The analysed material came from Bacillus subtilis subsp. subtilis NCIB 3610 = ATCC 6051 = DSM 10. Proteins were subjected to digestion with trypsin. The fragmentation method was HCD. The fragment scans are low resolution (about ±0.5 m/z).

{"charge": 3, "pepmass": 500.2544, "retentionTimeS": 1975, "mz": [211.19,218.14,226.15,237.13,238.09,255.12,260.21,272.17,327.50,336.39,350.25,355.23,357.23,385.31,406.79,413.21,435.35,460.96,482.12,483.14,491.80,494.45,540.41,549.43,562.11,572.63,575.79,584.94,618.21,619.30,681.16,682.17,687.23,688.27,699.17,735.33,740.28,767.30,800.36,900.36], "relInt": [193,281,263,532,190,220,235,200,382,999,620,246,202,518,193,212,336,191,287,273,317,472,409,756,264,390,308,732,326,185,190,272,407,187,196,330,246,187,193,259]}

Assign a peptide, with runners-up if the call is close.
* HTC[+57.0215]YHLGIDALAK, 99%

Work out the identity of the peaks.
211.19 a2; 218.14 y2; 350.25 b5++; 406.79 b6++; 435.35 b7++; 491.80 b8++; 494.45 p-H2O+++; 540.41 b9-H2O++; 549.43 b9++; 562.11 b4; 575.79 b10-H2O++; 584.94 b10++; 681.16 b5-H2O or y12++; 687.23 y7; 688.27 y7 iso1; 699.17 b5; 800.36 y8

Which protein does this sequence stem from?
HTH-type transcriptional regulator GlvR (glvR, P54717), residues 30 to 42.

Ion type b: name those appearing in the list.
b4, b5, b6, b7, b8, b9 and b10.

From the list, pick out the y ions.
y2, y7 and y8.

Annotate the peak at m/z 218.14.
m/z 218.14 is due to y2, that is, the last 2 residues (AK), charge 1+.